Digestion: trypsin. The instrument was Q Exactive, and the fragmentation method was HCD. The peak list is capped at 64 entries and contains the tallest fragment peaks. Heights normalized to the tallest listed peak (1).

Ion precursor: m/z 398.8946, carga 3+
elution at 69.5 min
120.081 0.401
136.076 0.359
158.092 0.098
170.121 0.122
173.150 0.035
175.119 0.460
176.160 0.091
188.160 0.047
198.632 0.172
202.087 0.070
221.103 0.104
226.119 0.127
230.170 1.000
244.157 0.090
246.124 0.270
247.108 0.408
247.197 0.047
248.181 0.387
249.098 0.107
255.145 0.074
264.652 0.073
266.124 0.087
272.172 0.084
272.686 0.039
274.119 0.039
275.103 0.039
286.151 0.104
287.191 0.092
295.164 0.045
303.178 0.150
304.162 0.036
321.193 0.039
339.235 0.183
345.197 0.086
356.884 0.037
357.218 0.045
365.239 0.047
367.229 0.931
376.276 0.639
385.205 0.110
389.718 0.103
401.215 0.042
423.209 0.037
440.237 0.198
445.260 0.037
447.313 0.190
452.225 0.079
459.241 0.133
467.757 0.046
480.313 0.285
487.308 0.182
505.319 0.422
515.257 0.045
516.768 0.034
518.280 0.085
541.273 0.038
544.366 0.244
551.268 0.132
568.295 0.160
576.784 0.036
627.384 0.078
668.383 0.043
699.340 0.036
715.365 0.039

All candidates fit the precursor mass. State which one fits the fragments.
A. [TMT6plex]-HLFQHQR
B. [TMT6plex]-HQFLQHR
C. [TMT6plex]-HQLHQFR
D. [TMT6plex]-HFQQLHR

The answer is A, [TMT6plex]-HLFQHQR. The counts of b and y ions that match are 8 for A, 3 for B, 2 for C and 2 for D.

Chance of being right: 99%
Interpreted peaks: 230.17: tag ion; 367.23: b1; 175.12: y1; 120.08: immonium F; 480.31: b2; 440.24: y3; 339.24: a1; 568.30: y4; 303.18: y2; 551.27: y4-NH3; 286.15: y2-NH3; 158.09: y1-NH3; 627.38: b3; 715.37: y5; 423.21: y3-NH3